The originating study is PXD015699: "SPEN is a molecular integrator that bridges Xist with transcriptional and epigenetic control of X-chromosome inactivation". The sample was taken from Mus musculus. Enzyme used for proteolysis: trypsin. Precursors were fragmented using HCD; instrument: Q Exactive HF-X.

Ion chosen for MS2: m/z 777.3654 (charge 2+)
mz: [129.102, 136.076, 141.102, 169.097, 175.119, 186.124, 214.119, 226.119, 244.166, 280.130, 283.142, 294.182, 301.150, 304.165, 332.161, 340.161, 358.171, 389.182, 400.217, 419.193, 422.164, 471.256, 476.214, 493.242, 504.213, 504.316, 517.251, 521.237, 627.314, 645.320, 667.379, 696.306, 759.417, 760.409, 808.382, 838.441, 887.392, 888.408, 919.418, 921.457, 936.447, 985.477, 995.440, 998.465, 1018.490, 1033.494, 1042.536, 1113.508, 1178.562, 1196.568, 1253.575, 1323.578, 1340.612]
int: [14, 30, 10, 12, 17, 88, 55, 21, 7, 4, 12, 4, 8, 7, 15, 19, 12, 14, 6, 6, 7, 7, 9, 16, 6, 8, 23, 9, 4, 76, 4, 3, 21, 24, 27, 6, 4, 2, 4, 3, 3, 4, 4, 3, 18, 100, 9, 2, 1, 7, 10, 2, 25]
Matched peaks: {"y6": 645.320, "y7": 808.382, "y8": 936.447, "y9": 1033.494, "y9^2": 517.251, "y10": 1196.568, "y11": 1253.575, "y12": 1340.612, "b2": 214.119, "b3": 301.150, "b4": 358.171, "b5": 521.237, "y1-H2O": 129.102, "y6-H2O": 627.314, "y8-NH3": 919.418, "y12-NH3": 1323.578, "b3-H2O": 283.142, "b4-H2O": 340.161, "b5-NH3": 504.213, "a2": 186.124, "a5": 493.242, "int. PQ": 226.119, "int. YPQ": 389.182, "int. QYPS": 476.214, "imm Y": 136.076}
Call: NVSGYPQYPSGQEK [99%]
Formula: C68H100N18O24; Mass error: +0.3 ppm; Matched intensity: 73%; Cleavages seen: 7 of 13; Species: Mus musculus